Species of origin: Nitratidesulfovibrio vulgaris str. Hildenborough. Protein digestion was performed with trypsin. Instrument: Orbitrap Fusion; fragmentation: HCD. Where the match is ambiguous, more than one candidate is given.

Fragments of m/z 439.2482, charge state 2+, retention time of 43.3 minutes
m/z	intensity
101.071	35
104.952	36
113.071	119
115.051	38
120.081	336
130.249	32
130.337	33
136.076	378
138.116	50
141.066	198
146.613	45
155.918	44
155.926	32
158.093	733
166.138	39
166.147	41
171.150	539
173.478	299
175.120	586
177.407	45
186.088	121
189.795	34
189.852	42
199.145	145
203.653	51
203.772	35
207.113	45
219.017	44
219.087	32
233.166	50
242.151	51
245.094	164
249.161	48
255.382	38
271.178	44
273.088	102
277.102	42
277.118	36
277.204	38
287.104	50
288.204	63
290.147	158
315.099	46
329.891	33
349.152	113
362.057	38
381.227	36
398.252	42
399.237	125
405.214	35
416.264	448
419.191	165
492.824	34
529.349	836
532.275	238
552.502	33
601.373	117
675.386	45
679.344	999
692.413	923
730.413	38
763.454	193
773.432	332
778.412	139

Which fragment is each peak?
y_1	175.120
y_2	288.204
y_3	416.264
y_4	529.349
y_5	692.413
y_6	763.454
b_2	186.088
b_3	349.152
y_2-NH3	271.178
y_3-H2O	398.252
y_3-NH3	399.237
y_5-NH3	675.386
a_2	158.093
int(IQ)	242.151
int(YIQ)	405.214
immonium Q	101.071
immonium Y	136.076

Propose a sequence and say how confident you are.
* NAYIQLR - 0.99

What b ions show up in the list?
b2 and b3.

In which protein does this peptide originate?
VacJ lipoprotein, putative (DVU_1242, Q72CP1), residues 261 to 267.